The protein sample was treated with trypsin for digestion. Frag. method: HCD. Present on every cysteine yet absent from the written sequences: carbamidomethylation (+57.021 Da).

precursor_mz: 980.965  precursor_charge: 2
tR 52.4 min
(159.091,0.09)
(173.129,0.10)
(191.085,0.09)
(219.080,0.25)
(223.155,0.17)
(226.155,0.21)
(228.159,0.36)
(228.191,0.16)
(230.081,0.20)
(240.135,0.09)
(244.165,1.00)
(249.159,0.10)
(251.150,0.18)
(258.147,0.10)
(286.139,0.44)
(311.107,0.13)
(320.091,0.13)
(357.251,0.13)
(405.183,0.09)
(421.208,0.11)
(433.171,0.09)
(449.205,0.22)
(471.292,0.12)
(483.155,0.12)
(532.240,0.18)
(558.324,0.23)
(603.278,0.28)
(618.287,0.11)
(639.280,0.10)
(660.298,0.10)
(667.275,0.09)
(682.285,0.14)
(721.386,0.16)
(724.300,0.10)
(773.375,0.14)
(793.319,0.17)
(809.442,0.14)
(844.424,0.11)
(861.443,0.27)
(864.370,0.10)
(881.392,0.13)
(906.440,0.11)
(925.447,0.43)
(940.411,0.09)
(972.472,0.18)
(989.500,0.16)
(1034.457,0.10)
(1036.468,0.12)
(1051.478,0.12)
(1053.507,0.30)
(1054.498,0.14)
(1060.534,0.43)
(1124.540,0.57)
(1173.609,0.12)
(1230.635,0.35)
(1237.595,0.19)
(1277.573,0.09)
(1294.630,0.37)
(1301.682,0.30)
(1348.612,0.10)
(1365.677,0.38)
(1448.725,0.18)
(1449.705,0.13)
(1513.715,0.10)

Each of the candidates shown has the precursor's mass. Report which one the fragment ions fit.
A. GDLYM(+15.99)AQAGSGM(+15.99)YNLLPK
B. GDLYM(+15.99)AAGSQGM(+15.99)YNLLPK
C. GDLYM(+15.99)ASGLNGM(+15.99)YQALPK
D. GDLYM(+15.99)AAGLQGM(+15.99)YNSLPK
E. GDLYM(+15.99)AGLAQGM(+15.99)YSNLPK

Choice E, GDLYM(+15.99)AGLAQGM(+15.99)YSNLPK.

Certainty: 99%
Fragment ions: y2-H2O at 226.155, y2 at 244.165, a3 at 258.147, b3 at 286.139, y3 at 357.251, a4 at 421.208, b4 at 449.205, y4 at 471.292, b5-CH4SO at 532.240, y5 at 558.324, b6-CH4SO at 603.278, a6 at 639.280, b7-CH4SO at 660.298, b6 at 667.275, y6 at 721.386, b7 at 724.300, b9-CH4SO at 844.424, y8-CH4SO at 861.443, y8 at 925.447, b10-CH4SO at 972.472, y9-CH4SO at 989.500, b10 at 1036.468, y9 at 1053.507, y10-CH4SO at 1060.534, y10 at 1124.540, y12 at 1294.630, y13-CH4SO at 1301.682, y13 at 1365.677, y14-CH4SO at 1448.725